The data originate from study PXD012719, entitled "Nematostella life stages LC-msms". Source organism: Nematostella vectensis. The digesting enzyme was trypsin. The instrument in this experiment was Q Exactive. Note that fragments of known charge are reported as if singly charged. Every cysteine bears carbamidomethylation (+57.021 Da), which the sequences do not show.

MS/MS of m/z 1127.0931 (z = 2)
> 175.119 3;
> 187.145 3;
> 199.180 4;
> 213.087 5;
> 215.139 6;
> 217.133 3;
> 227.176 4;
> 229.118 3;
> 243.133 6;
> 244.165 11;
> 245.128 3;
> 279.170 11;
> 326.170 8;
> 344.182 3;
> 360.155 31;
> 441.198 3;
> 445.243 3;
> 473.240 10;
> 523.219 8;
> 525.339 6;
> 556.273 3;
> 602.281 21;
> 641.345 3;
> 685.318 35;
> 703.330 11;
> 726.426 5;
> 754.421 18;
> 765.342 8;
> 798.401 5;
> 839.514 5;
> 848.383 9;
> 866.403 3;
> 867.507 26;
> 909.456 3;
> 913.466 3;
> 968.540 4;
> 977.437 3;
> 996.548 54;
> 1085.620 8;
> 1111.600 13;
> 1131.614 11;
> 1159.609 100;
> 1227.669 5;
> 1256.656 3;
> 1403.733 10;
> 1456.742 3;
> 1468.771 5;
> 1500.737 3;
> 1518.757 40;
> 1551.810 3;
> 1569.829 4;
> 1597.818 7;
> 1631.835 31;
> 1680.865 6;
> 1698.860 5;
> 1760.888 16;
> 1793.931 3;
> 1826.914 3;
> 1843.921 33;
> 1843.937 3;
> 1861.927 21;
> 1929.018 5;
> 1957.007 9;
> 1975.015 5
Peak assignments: 279.170 y2; 754.421 b8; 867.507 b9; 996.548 b10; 1159.609 b11; 1256.656 b12; 1403.733 b13; 1518.757 b14; 1631.835 b15; 1760.888 b16; 1861.927 b17; 1975.015 b18; 1500.737 b14-H2O; 1843.921 b17-H2O; 1957.007 b18-H2O; 726.426 a8; 839.514 a9; 1131.614 a11; 187.145 int(TI-CO); 199.180 int(II-CO); 215.139 int(TI); 217.133 int(PF-CO); 227.176 int(II); 229.118 int(DL); 243.133 int(IE); 245.128 int(PF); 326.170 int(LET-H2O); 344.182 int(LET); 360.155 int(PFD); 473.240 int(PFDL); 523.219 int(YPFD); 602.281 int(PFDLE); 703.330 int(PFDLET)
Peptide: ARAPTSGIIEYPFDLETIIF, 0.99
Monoisotopic mass: 2252.1729 Da | Intensity explained: 74% | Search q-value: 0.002 | Source protein: Guanine nucleotide-binding protein subunit alpha (NEMVEDRAFT_v1g242737, A7S470) | Protein positions: 176-195 | Precursor neutral mass: 2252.172 Da | Termini: one end was not made by the enzyme